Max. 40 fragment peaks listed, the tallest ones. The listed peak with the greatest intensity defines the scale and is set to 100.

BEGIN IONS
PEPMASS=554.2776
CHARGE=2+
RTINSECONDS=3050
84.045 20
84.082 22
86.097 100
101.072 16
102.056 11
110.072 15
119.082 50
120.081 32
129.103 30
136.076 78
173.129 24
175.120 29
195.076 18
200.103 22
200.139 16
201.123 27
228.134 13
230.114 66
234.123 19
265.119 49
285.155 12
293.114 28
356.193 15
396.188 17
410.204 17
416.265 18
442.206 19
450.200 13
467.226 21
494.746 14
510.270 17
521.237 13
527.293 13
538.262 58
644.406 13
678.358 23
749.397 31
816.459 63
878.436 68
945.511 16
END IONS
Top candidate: TQEAFDQLR (prob. 99%)
Modifications: none
Chemical formula: C47H74N14O17
Calculated monoisotopic mass: 1106.5356 Da
Error: +4.5 ppm
Intensity explained: 37%
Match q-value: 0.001
From protein: Uncharacterized protein (WBGene00106226, A0A8R1YCS1)
Position in protein: 805-813
Matched peaks: 84.045: imm. E-H2O; 86.097: imm. L/I; 101.072: imm. Q; 102.056: imm. E; 120.081: imm. F; 175.120: y1; 230.114: b2; 416.265: y3; 494.746: y8-H2O²⁺; 678.358: y5; 749.397: y6; 878.436: y7

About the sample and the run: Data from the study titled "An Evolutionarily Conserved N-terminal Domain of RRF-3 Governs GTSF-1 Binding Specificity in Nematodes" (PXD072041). Organisms in this study: Caenorhabditis briggsae and Pristionchus pacificus. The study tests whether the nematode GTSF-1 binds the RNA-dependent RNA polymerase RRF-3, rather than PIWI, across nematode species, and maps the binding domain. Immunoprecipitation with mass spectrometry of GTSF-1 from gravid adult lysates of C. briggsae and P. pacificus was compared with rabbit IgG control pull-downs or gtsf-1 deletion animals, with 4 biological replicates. Sample conditions: material: whole animals (gravid adults); genotype: wild type; treatment: IgG control (rabbit IgG); time: adult; extract: immunoprecipitation. Proteins were subjected to digestion with trypsin. The peptide ions were fragmented by HCD; the mass spectrometer was Q Exactive Plus.